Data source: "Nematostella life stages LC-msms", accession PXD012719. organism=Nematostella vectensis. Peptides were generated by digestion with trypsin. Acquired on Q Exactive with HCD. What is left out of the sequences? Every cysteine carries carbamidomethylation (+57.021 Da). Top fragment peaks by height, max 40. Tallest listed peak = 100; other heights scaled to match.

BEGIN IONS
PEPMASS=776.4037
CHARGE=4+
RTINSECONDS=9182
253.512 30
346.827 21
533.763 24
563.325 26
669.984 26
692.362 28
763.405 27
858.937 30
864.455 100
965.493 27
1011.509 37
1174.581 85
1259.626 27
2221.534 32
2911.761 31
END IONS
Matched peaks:
- 563.325: y5
- 692.362: y6
- 763.405: y7
- 858.937: b17^2
- 864.455: y8
- 1011.509: y9
- 1174.581: y10
Possible sequences:
- SALWGGSLLRPEATGYGLVYFTAEMLATK - strong, 90%
Modified residues: none
Molecular formula: C143H220N34O41S
Theoretical neutral mass: 3101.5896 Da
Precursor mass error: -1.3 ppm
Matched intensity: 60%
Backbone bonds with an ion: 7 of 28
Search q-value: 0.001
Protein: Glutamate dehydrogenase (NEMVEDRAFT_v1g227888, A7RFX2)
Residues: 204-232
Neutral mass: 3101.586 Da
Order taken from the database: S1-G17, L18-V19, M25-K29